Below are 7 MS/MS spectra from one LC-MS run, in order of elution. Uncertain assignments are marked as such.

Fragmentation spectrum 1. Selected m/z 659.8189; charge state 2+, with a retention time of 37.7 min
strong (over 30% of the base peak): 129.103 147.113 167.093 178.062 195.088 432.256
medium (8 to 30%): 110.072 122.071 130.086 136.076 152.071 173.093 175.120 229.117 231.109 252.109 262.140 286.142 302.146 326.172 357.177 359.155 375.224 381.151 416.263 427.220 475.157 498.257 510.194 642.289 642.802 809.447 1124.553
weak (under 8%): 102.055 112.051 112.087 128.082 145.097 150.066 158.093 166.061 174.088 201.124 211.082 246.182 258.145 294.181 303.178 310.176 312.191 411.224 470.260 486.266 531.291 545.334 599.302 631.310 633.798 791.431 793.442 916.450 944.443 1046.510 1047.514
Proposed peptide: no reliable match

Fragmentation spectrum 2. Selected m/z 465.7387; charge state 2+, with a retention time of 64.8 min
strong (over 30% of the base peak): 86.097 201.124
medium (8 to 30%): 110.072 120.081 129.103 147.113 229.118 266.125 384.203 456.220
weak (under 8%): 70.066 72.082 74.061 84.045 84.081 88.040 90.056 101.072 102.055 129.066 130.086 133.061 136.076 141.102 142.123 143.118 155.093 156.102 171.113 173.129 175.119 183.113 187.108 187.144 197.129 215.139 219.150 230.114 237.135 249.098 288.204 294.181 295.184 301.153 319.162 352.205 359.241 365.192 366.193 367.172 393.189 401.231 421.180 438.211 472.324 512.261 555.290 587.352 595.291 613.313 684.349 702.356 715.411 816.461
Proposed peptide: DIFVHQTA - 70%
Fragment ions:
  90.06 y1
  319.16 y3
  456.22 y4
  555.29 y5
  702.36 y6
  229.12 b2
  301.15 y3-H2O
  438.21 y4-H2O
  684.35 y6-H2O
  88.04 a1
  201.12 a2
  230.11 internal-QT
  237.14 internal-VH
  266.13 internal-HQ
  365.19 internal-VHQ
  367.17 internal-HQT
  384.20 internal-FVH
  512.26 internal-FVHQ
  72.08 V immonium
  74.06 T immonium
  84.05 Q-NH3 immonium
  86.10 L/I immonium
  101.07 Q immonium
  110.07 H immonium
  120.08 F immonium

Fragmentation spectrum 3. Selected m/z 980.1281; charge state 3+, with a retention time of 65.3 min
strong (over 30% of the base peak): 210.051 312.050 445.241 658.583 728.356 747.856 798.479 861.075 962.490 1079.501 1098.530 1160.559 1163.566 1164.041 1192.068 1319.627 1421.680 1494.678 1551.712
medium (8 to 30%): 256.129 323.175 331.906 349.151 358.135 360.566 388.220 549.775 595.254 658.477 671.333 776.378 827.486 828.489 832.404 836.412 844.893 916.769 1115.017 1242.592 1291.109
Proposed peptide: GDQGPTGPAGQNGLHGPP(ox)GEP(ox)GTVGPEGPSGK - 35%
Fragment ions:
  388.22 y4
  445.24 y5
  671.33 y7
  728.36 y8
  1098.53 y12
  549.78 y12²⁺
  1494.68 y16
  747.86 y16²⁺
  1551.71 y17
  776.38 y17²⁺
  844.89 y18²⁺
  1079.50 y23²⁺
  1115.02 y24²⁺
  1163.57 y25²⁺
  1192.07 y26²⁺
  1242.59 y27²⁺
  1291.11 y28²⁺
  1319.63 y29²⁺
  358.14 b4
  595.25 b7-H2O
  256.13 internal-GPT

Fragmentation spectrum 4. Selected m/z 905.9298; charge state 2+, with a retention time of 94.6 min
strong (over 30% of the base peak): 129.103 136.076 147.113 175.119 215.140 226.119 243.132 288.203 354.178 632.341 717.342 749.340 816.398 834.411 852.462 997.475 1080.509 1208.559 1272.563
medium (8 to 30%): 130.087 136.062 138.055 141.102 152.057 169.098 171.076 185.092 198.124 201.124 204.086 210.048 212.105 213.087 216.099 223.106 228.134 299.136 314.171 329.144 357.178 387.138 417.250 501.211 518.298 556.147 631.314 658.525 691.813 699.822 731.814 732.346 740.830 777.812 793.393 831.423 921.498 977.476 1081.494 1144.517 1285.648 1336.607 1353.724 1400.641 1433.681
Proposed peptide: LEAPQQM(ox)YW(ox)NTELR - 90%
Mass error: +5.2 ppm | Explained intensity: 49%
Fragment ions:
  175.12 y1
  288.20 y2
  417.25 y3
  518.30 y4
  632.34 y5
  834.41 y6
  997.48 y7
  1144.52 y8
  1272.56 y9
  1400.64 y10
  749.34 y11²⁺
  243.13 b2
  314.17 b3
  816.40 y6-H2O
  1080.51 y8-CH4SO
  691.81 y10-H2O²⁺
  1433.68 y11-CH4SO
  717.34 y11-CH4SO²⁺
  740.83 y11-NH3²⁺
  215.14 a2
  354.18 internal-PQQ
  501.21 internal-PQQM(ox)
  136.08 Y immonium

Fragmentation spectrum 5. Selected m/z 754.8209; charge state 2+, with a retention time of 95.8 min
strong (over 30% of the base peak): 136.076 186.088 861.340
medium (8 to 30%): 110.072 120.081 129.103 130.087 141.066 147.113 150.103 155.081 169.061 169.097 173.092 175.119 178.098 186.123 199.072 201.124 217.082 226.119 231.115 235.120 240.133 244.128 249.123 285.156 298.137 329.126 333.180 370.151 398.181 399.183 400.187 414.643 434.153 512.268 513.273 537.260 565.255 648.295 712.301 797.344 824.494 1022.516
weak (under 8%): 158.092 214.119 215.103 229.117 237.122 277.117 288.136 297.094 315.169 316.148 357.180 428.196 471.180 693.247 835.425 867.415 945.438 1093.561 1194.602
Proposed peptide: ANVDTFPAC(cam)VHM(ox)M - 90%; alternatively ANVDTFPAC(cam)VHMM(ox) - 10%
Mass error: +1.0 ppm | Explained intensity: 43%
Fragment ions, assuming the first:
  297.09 y2
  434.15 y3
  693.25 y5
  861.34 y7
  186.09 b2
  285.16 b3
  400.19 b4
  648.30 b6
  370.15 y3-CH4SO
  797.34 y7-CH4SO
  169.06 b2-NH3
  158.09 a2
  298.14 internal-VDT-H2O
  316.15 internal-VDT
  329.13 internal-PAC(cam)
  428.20 internal-PAC(cam)V
  565.26 internal-PAC(cam)VH
  110.07 H immonium
  120.08 F immonium

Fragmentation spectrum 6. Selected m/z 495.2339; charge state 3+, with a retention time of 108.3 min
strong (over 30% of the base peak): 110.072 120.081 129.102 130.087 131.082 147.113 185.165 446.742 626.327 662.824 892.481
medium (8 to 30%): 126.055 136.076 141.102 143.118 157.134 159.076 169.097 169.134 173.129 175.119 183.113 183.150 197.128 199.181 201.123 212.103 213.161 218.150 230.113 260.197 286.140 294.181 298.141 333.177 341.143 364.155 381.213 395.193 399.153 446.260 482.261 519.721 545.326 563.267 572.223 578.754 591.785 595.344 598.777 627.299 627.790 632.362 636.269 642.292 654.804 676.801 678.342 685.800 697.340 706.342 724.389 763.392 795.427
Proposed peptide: IVDTVDIEDIGEK and a calcium ion in place of two protons (+37.947 Da), position not fixed by the fragments - 90%
Fragment ions:
  147.11 y1
  333.18 y3
  446.26 y4
  578.75 y10²⁺
  636.27 y11²⁺
  685.80 y12²⁺
  213.16 b2
  129.10 y1-H2O
  130.09 y1-NH3
  519.72 y9-NH3²⁺
  676.80 y12-H2O²⁺
  185.17 a2
  286.14 internal-DIG

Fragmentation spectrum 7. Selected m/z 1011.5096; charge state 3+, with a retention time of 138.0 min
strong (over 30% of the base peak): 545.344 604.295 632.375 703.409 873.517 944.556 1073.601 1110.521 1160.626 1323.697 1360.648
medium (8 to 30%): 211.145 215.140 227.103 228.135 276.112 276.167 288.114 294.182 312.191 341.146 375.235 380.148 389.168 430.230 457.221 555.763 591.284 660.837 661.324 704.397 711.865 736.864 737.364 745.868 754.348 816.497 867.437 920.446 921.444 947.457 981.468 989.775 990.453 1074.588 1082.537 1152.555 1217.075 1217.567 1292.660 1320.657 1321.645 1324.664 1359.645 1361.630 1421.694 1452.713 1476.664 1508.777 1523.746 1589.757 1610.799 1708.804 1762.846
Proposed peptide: VGYHPEAINEPLTSAEYSEAGLASGIVTR picked at isotope +1 - 99%
Explained intensity: 71%
Fragment ions:
  276.17 y2
  375.24 y3
  545.34 y5
  632.38 y6
  703.41 y7
  816.50 y8
  873.52 y9
  944.56 y10
  1073.60 y11
  1160.63 y12
  1323.70 y13
  1452.71 y14
  1523.75 y15
  1610.80 y16
  457.22 b4
  754.35 b7
  867.44 b8
  981.47 b9
  1110.52 b10
  555.76 b10²⁺
  604.30 b11²⁺
  1320.66 b12
  660.84 b12²⁺
  1421.69 b13
  1708.80 b16
  745.87 b14-H2O²⁺
  1292.66 a12
  211.15 internal-PL
  215.14 internal-LT
  227.10 internal-PE
  228.14 internal-IN
  294.18 internal-PLT-H2O
  312.19 internal-PLT
  341.15 internal-NEP
  389.17 internal-TSAE

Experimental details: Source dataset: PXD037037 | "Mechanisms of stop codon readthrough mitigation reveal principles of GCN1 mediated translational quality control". Organisms in this study: Caenorhabditis elegans and Homo sapiens. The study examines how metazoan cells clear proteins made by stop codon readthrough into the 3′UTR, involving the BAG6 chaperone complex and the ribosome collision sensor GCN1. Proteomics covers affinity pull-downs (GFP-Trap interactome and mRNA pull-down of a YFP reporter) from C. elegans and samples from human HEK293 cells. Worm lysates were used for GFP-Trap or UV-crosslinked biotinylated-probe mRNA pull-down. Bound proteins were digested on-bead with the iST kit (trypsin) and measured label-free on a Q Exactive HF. Proteins were proteolysed with trypsin. Run on Q Exactive HF, fragmented with HCD.